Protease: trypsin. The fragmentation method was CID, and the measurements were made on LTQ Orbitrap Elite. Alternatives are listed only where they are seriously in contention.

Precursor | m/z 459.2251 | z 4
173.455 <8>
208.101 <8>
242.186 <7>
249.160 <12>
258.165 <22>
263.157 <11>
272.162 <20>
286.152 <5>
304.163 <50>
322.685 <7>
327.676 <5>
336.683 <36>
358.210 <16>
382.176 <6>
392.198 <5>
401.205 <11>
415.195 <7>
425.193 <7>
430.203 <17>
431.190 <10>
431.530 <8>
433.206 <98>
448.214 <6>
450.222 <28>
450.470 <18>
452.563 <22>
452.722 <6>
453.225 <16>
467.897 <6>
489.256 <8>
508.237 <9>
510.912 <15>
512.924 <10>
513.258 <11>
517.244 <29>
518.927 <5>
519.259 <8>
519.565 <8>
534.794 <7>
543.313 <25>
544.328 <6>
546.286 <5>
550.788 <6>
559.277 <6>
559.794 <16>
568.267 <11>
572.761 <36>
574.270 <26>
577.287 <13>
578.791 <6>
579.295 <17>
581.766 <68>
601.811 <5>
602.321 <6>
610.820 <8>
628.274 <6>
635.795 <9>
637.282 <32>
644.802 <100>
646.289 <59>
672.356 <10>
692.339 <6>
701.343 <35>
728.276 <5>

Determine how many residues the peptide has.
Number of residues: 15.

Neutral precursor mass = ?
1832.871 Da, from (m/z − 1.00728) × 4.

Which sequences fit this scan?
1. LKETAEEEKDDLEER - 99%

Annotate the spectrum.
304.163 (y2+), 433.206 (y3+), 546.286 (y4+), 452.722 (y7++), 517.244 (y8++), 581.766 (y9++), 646.289 (y10++), 431.190 (y10+++), 574.270 (y14+++), 242.186 (b2+), 543.313 (b5+), 272.162 (b5++), 672.356 (b6+), 336.683 (b6++), 401.205 (b7++), 644.802 (b11++), 430.203 (b11+++), 701.343 (b12++), 467.897 (b12+++), 510.912 (b13+++), 286.152 (y2-H2O+), 415.195 (y3-H2O+), 208.101 (y3-H2O++), 508.237 (y8-H2O++), 572.761 (y9-H2O++), 637.282 (y10-H2O++), 263.157 (b5-H2O++), 327.676 (b6-H2O++), 392.198 (b7-H2O++), 635.795 (b11-H2O++), 692.339 (b12-H2O++)

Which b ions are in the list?
b2, b5, b6, b7, b11, b12 and b13.

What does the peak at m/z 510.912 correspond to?
At m/z 510.912 the ion is b13+++, which denotes the first 13 residues (LKETAEEEKDDLE), charge 3+.

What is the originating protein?
Golgb1 protein (Golgb1, B2RWW2), residues 1899 to 1913.